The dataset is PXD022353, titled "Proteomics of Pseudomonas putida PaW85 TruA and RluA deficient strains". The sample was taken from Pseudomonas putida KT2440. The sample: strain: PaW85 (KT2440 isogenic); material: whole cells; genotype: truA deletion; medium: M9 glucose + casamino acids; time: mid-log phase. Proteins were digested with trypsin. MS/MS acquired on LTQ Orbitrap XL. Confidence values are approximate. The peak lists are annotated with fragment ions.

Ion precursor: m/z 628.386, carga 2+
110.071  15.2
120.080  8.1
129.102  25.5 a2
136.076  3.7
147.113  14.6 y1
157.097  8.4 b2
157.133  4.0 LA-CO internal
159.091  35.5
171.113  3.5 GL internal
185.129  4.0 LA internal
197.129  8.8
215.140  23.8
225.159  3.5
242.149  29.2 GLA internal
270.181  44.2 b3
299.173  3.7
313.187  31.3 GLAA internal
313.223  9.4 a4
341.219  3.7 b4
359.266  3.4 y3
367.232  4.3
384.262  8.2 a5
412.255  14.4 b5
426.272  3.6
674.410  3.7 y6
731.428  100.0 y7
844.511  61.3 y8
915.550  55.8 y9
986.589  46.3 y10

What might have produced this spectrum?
{"VGLAALGSIDVLK": "very high, 99%"}

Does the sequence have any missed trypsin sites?
It has none.

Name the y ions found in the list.
y1, y3, y6, y7, y8, y9 and y10.

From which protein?
Hmg transcriptional repressor (hmgR, Q88E46), residues 82 to 94.